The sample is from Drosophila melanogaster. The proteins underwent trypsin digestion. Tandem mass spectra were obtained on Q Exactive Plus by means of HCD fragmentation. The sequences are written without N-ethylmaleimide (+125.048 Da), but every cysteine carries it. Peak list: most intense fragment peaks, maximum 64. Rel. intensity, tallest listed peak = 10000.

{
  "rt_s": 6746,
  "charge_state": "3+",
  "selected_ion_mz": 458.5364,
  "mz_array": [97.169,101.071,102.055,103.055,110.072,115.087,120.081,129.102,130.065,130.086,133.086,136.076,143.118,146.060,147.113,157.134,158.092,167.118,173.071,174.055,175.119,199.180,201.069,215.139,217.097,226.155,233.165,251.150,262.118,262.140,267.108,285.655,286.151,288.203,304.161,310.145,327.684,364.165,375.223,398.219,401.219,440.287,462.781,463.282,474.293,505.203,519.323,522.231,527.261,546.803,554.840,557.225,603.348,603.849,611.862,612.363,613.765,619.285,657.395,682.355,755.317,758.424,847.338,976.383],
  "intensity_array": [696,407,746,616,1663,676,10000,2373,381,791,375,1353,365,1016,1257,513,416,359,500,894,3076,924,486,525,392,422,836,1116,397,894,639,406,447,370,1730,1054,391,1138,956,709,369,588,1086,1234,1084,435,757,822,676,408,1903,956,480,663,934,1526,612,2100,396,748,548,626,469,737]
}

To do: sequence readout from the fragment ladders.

The neutral mass is 1372.587 Da for the 3+ precursor at m/z 458.5364.

y ladder as read from the C-terminus, with water plus a proton (19.018) as the base:
y1 175.119: +156.101 = R
y2 304.161: +129.042 = E
y ion 522.231: +218.070 = a gap, perhaps A + M(+15.99), or M + S
y ion 619.285: +97.054 = P
y ion 847.338: +228.053 = C(+125.05)
y ion 976.383: +129.045 = E
Going from the last y ion to the whole peptide (MH+): 397.21 = a gap (residues unknown)

The b-ion series, read from the N-terminus, with a start of 1.007 (one proton):
b ion 398.219: +397.212 = a gap (residues unknown)
b ion 527.261: +129.042 = E
b ion 755.317: +228.056 = C(+125.05)

The steps fix [gap 397.212]ECP[gap 218.070]ER, where a mass stands for residues that they leave open.

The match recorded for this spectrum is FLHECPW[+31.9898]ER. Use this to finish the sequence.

FLH weighs 397.211, for the gap of 397.212.
W[+31.9898] weighs 218.069, for the gap of 218.070.
Calculated mass 1372.587 Da; observed 1372.587 Da.

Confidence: fairly confident
Matched peaks: 102.055 [immonium E], 110.072 [immonium H], 120.081 [immonium F], 158.092 [y1-NH3], 175.119 [y1], 233.165 [a2], 251.150 [internal LH], 267.108 [internal HE], 286.151 [y2-H2O], 304.161 [y2], 310.145 [y4++], 398.219 [b3], 505.203 [y3-NH3], 522.231 [y3], 527.261 [b4], 557.225 [y7++], 613.765 [y8++], 619.285 [y4], 755.317 [b5], 847.338 [y5], 976.383 [y6]